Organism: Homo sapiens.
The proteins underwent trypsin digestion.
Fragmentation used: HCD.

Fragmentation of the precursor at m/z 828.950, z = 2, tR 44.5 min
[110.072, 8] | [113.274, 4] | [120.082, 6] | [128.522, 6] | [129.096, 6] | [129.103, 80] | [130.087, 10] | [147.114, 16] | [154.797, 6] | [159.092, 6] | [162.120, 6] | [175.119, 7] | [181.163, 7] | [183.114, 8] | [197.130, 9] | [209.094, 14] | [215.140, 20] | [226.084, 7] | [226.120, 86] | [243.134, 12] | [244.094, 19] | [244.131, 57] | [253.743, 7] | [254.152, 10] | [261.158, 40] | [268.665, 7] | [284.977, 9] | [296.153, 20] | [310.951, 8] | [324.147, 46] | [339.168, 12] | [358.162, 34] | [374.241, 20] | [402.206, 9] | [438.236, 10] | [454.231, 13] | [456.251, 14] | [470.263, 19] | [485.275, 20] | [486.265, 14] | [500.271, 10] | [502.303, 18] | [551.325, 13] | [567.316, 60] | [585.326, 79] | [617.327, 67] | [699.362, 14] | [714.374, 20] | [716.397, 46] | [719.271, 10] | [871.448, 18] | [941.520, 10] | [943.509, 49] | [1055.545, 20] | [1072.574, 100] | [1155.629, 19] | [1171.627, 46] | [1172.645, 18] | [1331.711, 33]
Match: LEDKVENLVDQLNK 99%
Mods: none | Molecular formula: C71H121N19O26 | Monoisotopic mass: 1655.8730 Da | Bond coverage: 11 of 13 | Neutral mass: 1655.885 Da | Order taken from the database: L1-E2, N7-L8
Ions assigned:
y1-H2O	129.103
y1-NH3	130.087
y1	147.114
a2	215.140
internal EN-H2O	226.084
b2	243.134
internal EN	244.094
y2-NH3	244.131
y2	261.158
b3	358.162
y3	374.241
y4-NH3	485.275
b4	486.265
y4	502.303
b5-H2O	567.316
b5	585.326
y5	617.327
y6-NH3	699.362
b6	714.374
y6	716.397
y8	943.509
y9-NH3	1055.545
y9	1072.574
y10	1171.627